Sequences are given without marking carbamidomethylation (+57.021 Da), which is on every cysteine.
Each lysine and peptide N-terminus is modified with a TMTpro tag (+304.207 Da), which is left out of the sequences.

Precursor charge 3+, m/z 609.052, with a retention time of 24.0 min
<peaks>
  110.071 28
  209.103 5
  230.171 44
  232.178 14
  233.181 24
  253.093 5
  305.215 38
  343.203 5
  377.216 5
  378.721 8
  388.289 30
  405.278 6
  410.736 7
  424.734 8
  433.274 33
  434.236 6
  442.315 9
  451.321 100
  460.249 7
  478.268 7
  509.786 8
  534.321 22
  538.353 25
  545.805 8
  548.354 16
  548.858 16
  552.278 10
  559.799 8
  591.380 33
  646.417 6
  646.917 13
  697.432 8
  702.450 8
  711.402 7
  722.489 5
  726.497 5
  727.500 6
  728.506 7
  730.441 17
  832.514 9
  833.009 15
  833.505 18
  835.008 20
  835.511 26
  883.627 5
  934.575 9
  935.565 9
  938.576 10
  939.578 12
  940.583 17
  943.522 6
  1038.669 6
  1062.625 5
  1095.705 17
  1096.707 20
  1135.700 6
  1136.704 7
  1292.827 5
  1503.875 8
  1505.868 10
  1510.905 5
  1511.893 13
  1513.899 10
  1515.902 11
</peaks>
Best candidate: QTPVPDKK
Conf.: 0.98
Mods: only the fixed ones
Chemical formula: C64[13C]21H144N14[15N]6O22
Calculated mass: 1824.1291 Da
Share of listed intensity explained: 35%
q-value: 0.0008
Protein: Kinesin-like protein KIF3A (KIF3A, Q9Y496)
Protein positions: 632-639
Protein's organism: Homo sapiens
Precursor neutral mass: 1824.134 Da
Order taken from the database: P3-V4, P5-D6
Matched peaks:
305.215: tag ion
405.278: a1
433.274: b1
442.315: y2^2+
451.321: y1
534.321: b2
548.354: y4^2+
548.858: y4^2+ isotope
646.417: y6^2+
702.450: a4
730.441: b4
883.627: y2
1095.705: y4
1096.707: y4 isotope

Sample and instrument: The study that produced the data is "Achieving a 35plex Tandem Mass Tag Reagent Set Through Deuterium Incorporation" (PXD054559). Taxon: Homo sapiens. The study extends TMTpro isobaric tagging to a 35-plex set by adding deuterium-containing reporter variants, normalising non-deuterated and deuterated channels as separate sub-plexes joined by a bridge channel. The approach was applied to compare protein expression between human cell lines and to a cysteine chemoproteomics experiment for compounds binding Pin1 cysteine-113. Digest: trypsin. Spectra were acquired by HCD fragmentation.